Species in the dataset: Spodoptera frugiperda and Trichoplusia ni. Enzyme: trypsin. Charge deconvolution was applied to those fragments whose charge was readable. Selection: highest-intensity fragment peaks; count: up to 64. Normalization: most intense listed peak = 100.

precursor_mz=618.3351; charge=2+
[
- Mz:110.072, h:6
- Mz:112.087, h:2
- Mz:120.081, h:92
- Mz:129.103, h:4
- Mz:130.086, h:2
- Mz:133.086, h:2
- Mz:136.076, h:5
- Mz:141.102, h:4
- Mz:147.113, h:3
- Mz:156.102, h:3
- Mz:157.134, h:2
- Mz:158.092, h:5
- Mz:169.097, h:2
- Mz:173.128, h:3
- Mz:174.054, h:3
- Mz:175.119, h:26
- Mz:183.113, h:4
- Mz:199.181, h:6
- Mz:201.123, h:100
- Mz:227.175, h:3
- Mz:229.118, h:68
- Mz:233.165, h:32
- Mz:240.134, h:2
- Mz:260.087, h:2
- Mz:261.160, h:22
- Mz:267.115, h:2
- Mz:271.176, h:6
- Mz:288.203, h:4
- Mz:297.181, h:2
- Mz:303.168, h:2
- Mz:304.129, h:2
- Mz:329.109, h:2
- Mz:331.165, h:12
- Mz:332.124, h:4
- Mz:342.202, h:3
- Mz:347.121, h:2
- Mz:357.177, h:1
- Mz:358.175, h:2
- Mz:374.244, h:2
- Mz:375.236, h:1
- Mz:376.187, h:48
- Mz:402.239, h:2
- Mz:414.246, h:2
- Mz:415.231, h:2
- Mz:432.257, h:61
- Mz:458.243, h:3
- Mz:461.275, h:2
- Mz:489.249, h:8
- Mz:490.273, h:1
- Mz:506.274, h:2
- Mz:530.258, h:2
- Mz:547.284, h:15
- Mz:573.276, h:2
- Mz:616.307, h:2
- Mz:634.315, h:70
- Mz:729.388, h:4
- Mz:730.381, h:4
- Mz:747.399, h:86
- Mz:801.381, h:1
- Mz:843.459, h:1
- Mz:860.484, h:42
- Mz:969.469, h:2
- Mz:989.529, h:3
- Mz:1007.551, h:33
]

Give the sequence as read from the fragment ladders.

The neutral mass calculated from the precursor m/z 618.3351 and charge 2+ is 1234.656 Da.

For the y series, read from the C-terminus and start from water plus a proton (19.018):
y1 175.119: +156.101 = R
y2 288.203: +113.084 = L/I
y3 375.236: +87.033 = S
y4 432.257: +57.021 = G
y5 547.284: +115.027 = D
y6 634.315: +87.031 = S
y7 747.399: +113.084 = L/I
y8 860.484: +113.085 = L/I
y9 1007.551: +147.067 = F
From the final y ion to the whole peptide (MH+): 228.11 = a mass that would fit D + L/I, or E + V, or M + P

b ions read from the N-terminal end; the starting point is a proton (1.007):
b2 229.118: +228.111 = a mass that would fit D + L/I, or E + V, or M + P
b3 376.187: +147.069 = F

These steps get as far as [228.111]FLLSDGSLR, leaving the gaps open. Any L could be I.

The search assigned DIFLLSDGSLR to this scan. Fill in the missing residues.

The gap of 228.111 is DI, calculated 228.111.
Total: 1234.656 Da calculated, 1234.656 Da from the precursor.

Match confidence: 0.99
Ion assignments:
imm R-NH3: 112.087
imm F: 120.081
y1-NH3: 158.092
y1: 175.119
LL-CO internal: 199.181
a2: 201.123
LL internal: 227.175
b2: 229.118
IF-CO internal: 233.165
SDG internal: 260.087
IF internal: 261.160
y2-NH3: 271.176
y2: 288.203
SDGS internal: 347.121
b3-H2O: 358.175
IFL internal: 374.244
y3: 375.236
b3: 376.187
y4-H2O: 414.246
y4-NH3: 415.231
y4: 432.257
FLLS internal: 461.275
y5-NH3: 530.258
y5: 547.284
y6-H2O: 616.307
y6: 634.315
y7-H2O: 729.388
y7: 747.399
y8-NH3: 843.459
y8: 860.484
y9: 1007.551